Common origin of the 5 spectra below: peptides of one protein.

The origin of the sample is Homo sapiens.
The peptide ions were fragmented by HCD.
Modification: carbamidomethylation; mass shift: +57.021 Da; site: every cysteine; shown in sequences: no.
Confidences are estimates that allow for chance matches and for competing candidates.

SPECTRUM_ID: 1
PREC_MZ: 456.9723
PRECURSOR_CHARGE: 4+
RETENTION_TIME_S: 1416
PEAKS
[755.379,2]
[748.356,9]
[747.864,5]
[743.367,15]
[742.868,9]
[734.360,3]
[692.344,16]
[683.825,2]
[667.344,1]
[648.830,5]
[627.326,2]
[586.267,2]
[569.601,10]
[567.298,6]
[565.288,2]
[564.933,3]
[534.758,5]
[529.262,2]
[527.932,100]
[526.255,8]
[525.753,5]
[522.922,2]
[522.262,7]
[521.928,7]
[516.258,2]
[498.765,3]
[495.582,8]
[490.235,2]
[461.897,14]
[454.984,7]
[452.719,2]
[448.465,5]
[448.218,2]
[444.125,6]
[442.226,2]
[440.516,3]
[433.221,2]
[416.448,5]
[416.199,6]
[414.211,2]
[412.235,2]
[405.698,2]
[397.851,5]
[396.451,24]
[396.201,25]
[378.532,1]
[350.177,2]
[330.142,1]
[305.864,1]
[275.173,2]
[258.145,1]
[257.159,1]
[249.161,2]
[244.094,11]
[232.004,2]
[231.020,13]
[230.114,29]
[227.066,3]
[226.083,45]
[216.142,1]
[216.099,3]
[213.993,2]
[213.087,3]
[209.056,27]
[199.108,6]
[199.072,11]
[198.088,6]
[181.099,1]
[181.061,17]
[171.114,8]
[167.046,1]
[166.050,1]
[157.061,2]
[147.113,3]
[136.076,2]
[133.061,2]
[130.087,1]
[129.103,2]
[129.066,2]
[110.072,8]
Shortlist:
1) ENPTSYHLQQSQHQK (confident, 99%)
Explained peaks: 527.93 -> y13+++, 226.08 -> b2-H2O+, 396.20 -> y13++++, 396.45 -> y13++++ isotope, 692.34 -> y11++, 743.37 -> y12++ isotope, 461.90 -> y11+++, 244.09 -> b2+, 742.87 -> y12++, 495.58 -> y12+++, 110.07 -> imm H, 171.11 -> internal-PT-CO, 199.11 -> internal-PT, 567.30 -> y9++, 648.83 -> y10++, 227.07 -> b2-NH3+, 498.77 -> y8++, 734.36 -> y12-NH3++, 147.11 -> y1+, 216.10 -> a2+, 129.10 -> y1-H2O+, 586.27 -> internal-PTSYH, 627.33 -> y5+, 442.23 -> y7++, 412.24 -> y3+, 755.38 -> y6+, 275.17 -> y2+, 136.08 -> imm Y, 452.72 -> parent-NH3++++, 683.83 -> y11-NH3++, 433.22 -> y7-H2O++, 258.15 -> y2-NH3+, 378.53 -> y9+++, 130.09 -> y1-NH3+, 181.10 -> internal-PT-H2O

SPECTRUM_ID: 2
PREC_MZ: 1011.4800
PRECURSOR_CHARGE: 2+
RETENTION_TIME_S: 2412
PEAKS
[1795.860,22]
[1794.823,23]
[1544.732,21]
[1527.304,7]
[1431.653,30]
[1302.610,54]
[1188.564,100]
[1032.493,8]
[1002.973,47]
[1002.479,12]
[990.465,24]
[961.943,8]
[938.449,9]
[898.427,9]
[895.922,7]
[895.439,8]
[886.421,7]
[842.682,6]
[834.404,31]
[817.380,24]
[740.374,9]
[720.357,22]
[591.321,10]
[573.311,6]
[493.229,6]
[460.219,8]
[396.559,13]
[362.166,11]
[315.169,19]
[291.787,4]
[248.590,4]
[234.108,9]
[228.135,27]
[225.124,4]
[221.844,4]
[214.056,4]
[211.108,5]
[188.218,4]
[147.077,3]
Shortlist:
1) VQSYLENPTSYHLQQSQ (probable, 90%)
Explained peaks: 1188.56 -> y10+, 1302.61 -> y11+, 1002.97 -> parent-NH3++, 834.40 -> b7+, 1431.65 -> y12+, 228.14 -> b2+, 817.38 -> b7-NH3+, 990.47 -> y8+, 1794.82 -> y15+, 720.36 -> b6+, 1544.73 -> y13+, 315.17 -> b3+, 1002.48 -> parent-H2O++, 362.17 -> y3+, 591.32 -> b5+, 938.45 -> b16++, 234.11 -> y2+, 740.37 -> y6+, 460.22 -> b4-H2O+, 961.94 -> y16++, 1032.49 -> b9+, 886.42 -> y7-NH3+, 573.31 -> b5-H2O+, 493.23 -> internal-SYLE, 211.11 -> b2-NH3+, 147.08 -> y1+

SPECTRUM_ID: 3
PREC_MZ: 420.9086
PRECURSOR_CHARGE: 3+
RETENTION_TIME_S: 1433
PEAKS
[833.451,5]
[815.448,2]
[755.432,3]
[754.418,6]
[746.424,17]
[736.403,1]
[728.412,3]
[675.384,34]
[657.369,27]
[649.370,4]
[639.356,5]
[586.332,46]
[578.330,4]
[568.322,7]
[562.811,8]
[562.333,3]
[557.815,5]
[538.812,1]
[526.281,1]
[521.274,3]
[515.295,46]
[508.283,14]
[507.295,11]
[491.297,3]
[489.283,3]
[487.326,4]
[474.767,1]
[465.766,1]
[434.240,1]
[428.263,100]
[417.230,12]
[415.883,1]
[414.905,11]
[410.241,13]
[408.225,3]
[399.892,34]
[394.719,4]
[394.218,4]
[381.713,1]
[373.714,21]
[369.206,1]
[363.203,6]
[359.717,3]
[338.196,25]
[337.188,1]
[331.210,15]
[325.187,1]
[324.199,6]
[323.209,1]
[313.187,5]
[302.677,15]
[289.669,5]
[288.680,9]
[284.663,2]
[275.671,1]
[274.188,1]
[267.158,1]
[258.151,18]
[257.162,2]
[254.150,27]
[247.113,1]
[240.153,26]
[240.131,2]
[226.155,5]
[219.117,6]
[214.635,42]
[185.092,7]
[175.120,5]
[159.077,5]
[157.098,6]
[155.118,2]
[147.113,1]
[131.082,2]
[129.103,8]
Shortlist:
1) SPKPPPAASPGVR (confident, 99%)
Explained peaks: 428.26 -> y4+, 586.33 -> y6+, 515.30 -> y5+, 214.64 -> y4++, 675.38 -> b7+, 657.37 -> y7+, 254.15 -> b5++, 338.20 -> b7++, 373.71 -> b8++, 258.15 -> y5++, 746.42 -> b8+, 302.68 -> b6++, 331.21 -> y3+, 410.24 -> b4+, 417.23 -> b9++, 507.30 -> b5+, 414.91 -> parent-H2O+++, 568.32 -> y6-H2O+, 185.09 -> b2+, 157.10 -> b3++, 363.20 -> internal-PPPA, 754.42 -> y8+, 175.12 -> y1+, 639.36 -> y7-H2O+, 833.45 -> b9+, 159.08 -> internal-AS, 226.16 -> internal-PK, 313.19 -> b3+, 408.23 -> b9-H2O++, 728.41 -> b8-H2O+, 489.28 -> b5-H2O+, 521.27 -> internal-PPPAAS, 815.45 -> b9-H2O+, 284.66 -> y6-H2O++, 131.08 -> internal-AS-CO, 257.16 -> y2-NH3+, 434.24 -> internal-PPPAA, 538.81 -> y11++, 323.21 -> internal-PKP, 474.77 -> y10++, 274.19 -> y2+, 465.77 -> y10-H2O++, 337.19 -> internal-PPAA

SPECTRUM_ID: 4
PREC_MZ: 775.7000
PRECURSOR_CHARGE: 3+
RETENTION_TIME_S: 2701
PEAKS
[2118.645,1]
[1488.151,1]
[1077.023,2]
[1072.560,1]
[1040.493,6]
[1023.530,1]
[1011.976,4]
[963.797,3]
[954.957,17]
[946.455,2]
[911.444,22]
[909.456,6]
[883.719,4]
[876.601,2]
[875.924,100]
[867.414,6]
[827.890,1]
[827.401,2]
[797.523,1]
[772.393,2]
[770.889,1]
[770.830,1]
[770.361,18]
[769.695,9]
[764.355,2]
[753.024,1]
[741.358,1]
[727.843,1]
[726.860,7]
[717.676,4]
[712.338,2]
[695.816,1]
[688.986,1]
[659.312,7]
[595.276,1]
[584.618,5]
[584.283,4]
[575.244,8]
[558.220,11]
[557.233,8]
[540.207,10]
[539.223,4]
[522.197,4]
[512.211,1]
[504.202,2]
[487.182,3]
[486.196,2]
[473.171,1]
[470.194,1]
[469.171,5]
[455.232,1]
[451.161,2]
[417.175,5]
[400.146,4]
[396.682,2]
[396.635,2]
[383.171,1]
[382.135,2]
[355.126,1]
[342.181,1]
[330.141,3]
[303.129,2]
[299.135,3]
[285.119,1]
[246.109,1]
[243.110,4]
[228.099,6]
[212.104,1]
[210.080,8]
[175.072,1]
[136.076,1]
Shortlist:
1) SSAGNSAPNSPMAMLHIGSNPER (confident, 99%)
Explained peaks: 875.92 -> y16++, 911.44 -> y17++, 954.96 -> y18++, 558.22 -> b7-NH3+, 769.70 -> parent-H2O+++, 557.23 -> b7-H2O+, 575.24 -> b7+, 659.31 -> y6+, 726.86 -> y13++, 867.41 -> y16-NH3++, 909.46 -> y8+, 1040.49 -> y20++, 228.10 -> b3-H2O+, 417.18 -> b5+, 717.68 -> y21+++, 584.28 -> y5-H2O+, 400.15 -> b5-NH3+, 1011.98 -> y19++, 243.11 -> internal-AGN, 487.18 -> b6-NH3+, 299.14 -> internal-PNS, 330.14 -> internal-SAGN, 486.20 -> b6-H2O+, 827.40 -> y15++, 772.39 -> y7+, 946.46 -> y18-NH3++, 303.13 -> b4+, 504.20 -> b6+, 285.12 -> b4-H2O+, 212.10 -> internal-PN, 455.23 -> y8++, 175.07 -> b2+, 246.11 -> b3+

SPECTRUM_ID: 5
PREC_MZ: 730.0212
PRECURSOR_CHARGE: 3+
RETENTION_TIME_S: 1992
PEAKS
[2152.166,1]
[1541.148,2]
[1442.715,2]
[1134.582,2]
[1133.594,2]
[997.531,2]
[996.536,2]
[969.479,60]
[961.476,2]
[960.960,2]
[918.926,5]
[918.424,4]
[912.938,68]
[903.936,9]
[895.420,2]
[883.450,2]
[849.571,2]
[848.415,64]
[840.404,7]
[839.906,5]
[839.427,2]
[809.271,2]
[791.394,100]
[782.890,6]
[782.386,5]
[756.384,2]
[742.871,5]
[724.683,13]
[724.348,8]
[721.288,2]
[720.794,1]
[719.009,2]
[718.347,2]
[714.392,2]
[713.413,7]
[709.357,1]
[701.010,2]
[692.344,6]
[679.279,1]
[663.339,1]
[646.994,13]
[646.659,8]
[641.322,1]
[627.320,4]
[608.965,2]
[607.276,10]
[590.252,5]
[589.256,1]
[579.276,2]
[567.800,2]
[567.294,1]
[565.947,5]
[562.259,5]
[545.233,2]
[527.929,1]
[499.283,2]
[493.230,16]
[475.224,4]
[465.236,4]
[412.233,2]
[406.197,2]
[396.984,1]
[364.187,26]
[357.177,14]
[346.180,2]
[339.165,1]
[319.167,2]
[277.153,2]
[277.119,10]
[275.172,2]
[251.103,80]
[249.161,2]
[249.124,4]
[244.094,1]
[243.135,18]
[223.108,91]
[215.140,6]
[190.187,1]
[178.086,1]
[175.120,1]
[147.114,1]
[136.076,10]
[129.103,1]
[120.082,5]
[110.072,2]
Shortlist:
1) SYLENPTSYHLQQSQHQK (confident, 99%)
Explained peaks: 791.39 -> y13++, 223.11 -> a2+, 251.10 -> b2+, 912.94 -> y15++, 848.42 -> y14++, 969.48 -> y16++, 364.19 -> b3+, 243.14 -> internal-LE, 493.23 -> b4+, 357.18 -> internal-LEN, 646.99 -> y16+++ isotope, 724.68 -> parent-NH3+++ isotope, 136.08 -> imm Y, 607.28 -> b5+, 903.94 -> y15-H2O++, 724.35 -> parent-NH3+++, 646.66 -> y16+++, 840.40 -> y14-NH3++ isotope, 215.14 -> internal-LE-CO, 692.34 -> y11++, 782.89 -> y13-NH3++, 782.39 -> y13-H2O++, 590.25 -> b5-NH3+, 839.91 -> y14-NH3++, 742.87 -> y12++, 475.22 -> b4-H2O+, 627.32 -> y5+, 465.24 -> a4+, 997.53 -> y8+ isotope, 249.16 -> internal-YL-CO, 1133.59 -> y9+, 996.54 -> y8+, 275.17 -> y2+, 960.96 -> y16-NH3++, 579.28 -> a5+, 883.45 -> y7+, 110.07 -> imm H, 277.15 -> internal-YL, 701.01 -> y17+++, 406.20 -> internal-YLE, 412.23 -> y3+, 346.18 -> b3-H2O+, 567.80 -> y9++ isotope, 244.09 -> internal-EN, 567.29 -> y9++, 589.26 -> b5-H2O+, 147.11 -> y1+, 339.17 -> internal-LEN-H2O, 129.10 -> y1-H2O+

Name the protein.
Transcription factor EB (TFEB, P19484).

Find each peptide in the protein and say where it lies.
VQSYLENPTSYHLQQSQ (72-88), SYLENPTSYHLQQSQHQK (74-91), ENPTSYHLQQSQHQK (77-91), SPKPPPAASPGVR (114-126), SSAGNSAPNSPMAMLHIGSNPER (133-155).

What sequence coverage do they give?
The protein has 476 residues and they cover 56 of them (12%).